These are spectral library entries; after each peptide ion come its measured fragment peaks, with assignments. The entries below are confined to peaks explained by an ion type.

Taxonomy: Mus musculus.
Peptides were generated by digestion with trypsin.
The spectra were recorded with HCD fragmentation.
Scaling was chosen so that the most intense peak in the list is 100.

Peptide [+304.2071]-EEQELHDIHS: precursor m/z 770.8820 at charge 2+
peak_mz 223.155, rel_int 2, ann internal LH-CO | peak_mz 225.098, rel_int 17, ann y2-H2O | peak_mz 243.109, rel_int 40, ann y2 | peak_mz 251.150, rel_int 10, ann internal LH | peak_mz 253.093, rel_int 13, ann internal HD |
peak_mz 305.214, rel_int 2, ann whole tag | peak_mz 338.182, rel_int 7, ann y3-H2O | peak_mz 356.192, rel_int 12, ann y3 | peak_mz 366.177, rel_int 10, ann internal LHD | peak_mz 406.262, rel_int 2, ann a1 |
peak_mz 434.257, rel_int 7, ann b1 | peak_mz 471.220, rel_int 6, ann y4 | peak_mz 479.262, rel_int 2, ann internal LHDI | peak_mz 535.775, rel_int 11, ann b6 2+ | peak_mz 563.299, rel_int 7, ann b2 |
peak_mz 584.284, rel_int 4, ann b7-H2O 2+ | peak_mz 590.268, rel_int 2, ann y5-H2O | peak_mz 593.289, rel_int 100, ann b7 2+ | peak_mz 608.278, rel_int 7, ann y5 | peak_mz 649.831, rel_int 25, ann b8 2+ |
peak_mz 691.359, rel_int 10, ann b3 | peak_mz 718.360, rel_int 20, ann b9 2+ | peak_mz 721.362, rel_int 4, ann y6 | peak_mz 761.877, rel_int 12, ann parent-H2O 2+ | peak_mz 792.407, rel_int 4, ann a4 |
peak_mz 820.400, rel_int 35, ann b4 | peak_mz 905.492, rel_int 3, ann a5 | peak_mz 933.484, rel_int 40, ann b5 | peak_mz 1042.547, rel_int 4, ann a6 | peak_mz 1070.542, rel_int 10, ann b6 |
peak_mz 1107.504, rel_int 2, ann y9 | peak_mz 1185.569, rel_int 51, ann b7 | peak_mz 1270.665, rel_int 3, ann a8 | peak_mz 1298.656, rel_int 18, ann b8
Certainty: very strong